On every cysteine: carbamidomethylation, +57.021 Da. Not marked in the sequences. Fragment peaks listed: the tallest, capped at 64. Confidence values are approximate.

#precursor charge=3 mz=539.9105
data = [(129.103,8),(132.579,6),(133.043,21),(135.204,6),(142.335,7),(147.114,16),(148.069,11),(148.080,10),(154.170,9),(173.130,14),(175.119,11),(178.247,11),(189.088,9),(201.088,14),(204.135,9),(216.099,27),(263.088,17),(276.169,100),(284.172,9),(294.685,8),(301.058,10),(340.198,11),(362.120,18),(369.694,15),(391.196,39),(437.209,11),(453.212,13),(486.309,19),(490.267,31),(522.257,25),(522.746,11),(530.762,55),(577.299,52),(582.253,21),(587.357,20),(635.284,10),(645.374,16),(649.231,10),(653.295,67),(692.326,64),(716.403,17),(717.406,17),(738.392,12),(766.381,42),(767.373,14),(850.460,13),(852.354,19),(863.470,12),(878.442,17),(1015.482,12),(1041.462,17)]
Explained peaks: 175.119 y1, 276.169 y2, 391.196 y3, 490.267 y4, 577.299 y5, 692.326 y6, 852.354 y7, 453.212 b4, 582.253 b5, 653.295 b6, 766.381 b7, 635.284 b6-H2O, 189.088 a2, 201.088 internal EA, 133.043 immonium C(cam)
Plausible peptides:
1) SEVHEALCDSVDTR (confidence 99%)
Modifications: only the fixed ones; Formula: C64H104N20O27S; Theoretical neutral mass: 1616.7100 Da; Precursor mass error: -0.2 ppm; Bonds covered: 10 of 13; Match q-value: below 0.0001; Taxon: Caenorhabditis elegans; Neutral mass: 1616.710 Da; Order not fixed by the main ion series: S1-H4

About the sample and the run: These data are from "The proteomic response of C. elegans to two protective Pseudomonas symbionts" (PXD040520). Material from Caenorhabditis elegans was analysed. Recorded for this sample: material: whole body; genotype: wild type; treatment: Pseudomonas lurida MYb11; time: 12 h post L4 (young adult); medium: peptone-free medium plates. Protease: trypsin. Instrument and fragmentation method: Orbitrap Fusion Lumos, HCD.